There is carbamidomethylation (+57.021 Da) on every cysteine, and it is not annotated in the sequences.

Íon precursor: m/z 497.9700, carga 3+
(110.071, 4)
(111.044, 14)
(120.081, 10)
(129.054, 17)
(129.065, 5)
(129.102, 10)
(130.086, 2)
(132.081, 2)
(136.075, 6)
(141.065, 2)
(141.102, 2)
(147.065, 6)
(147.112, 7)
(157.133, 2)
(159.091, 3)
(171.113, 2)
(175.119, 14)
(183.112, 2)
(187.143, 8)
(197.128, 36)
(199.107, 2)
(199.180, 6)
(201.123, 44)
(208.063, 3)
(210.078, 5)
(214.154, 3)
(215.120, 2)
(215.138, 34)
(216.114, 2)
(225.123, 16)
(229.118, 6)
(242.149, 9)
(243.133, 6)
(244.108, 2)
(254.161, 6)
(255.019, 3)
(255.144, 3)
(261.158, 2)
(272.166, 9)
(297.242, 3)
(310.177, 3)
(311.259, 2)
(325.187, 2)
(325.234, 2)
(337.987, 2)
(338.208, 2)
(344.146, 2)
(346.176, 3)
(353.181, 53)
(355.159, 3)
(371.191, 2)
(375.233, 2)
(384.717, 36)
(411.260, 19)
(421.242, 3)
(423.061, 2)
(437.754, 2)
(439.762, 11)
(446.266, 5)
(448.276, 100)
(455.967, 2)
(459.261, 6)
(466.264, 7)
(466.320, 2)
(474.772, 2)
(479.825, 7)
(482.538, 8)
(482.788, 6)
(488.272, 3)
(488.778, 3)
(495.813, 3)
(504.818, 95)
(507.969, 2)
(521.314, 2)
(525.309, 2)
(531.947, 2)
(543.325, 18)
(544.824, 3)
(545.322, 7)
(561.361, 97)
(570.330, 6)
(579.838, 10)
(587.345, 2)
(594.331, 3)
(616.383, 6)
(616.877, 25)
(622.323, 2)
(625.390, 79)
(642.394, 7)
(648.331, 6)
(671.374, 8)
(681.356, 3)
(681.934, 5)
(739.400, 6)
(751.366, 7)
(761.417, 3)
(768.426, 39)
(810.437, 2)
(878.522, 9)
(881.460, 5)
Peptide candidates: {"ELQILPRVPALSR": "99%"}
Modifications: none | Molecular formula: C67H118N20O18 | Mass error: -3.4 ppm | Matched intensity: 65% | Protein: Zinc finger and SCAN domain-containing protein 5A (ZSCAN5A, Q9BUG6) | Position in protein: 182-194 | Observed mass: 1490.888 Da
Peak identities: y1 = 175.119; int. LS-H2O = 183.112; int. VP = 197.128; int. LS = 201.123; int. LQ-CO = 214.154; a2 = 215.138; b2-H2O = 225.123; int. LQ = 242.149; b2 = 243.133; int. PR = 254.161; y5++ = 272.166; b3-H2O = 353.181; b3 = 371.191; y3 = 375.233; y8-NH3++ = 439.762; y4 = 446.266; y8++ = 448.276; b4-H2O = 466.264; y9-H2O++ = 495.813; y9++ = 504.818; y5-H2O = 525.309; y5 = 543.325; y10++ = 561.361; y11-H2O++ = 616.383; y11-NH3++ = 616.877; y11++ = 625.390; y6 = 642.394; y12++ = 681.934; y8-NH3 = 878.522

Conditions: Taxonomy: Homo sapiens. enzyme=trypsin. The spectra were recorded with HCD fragmentation.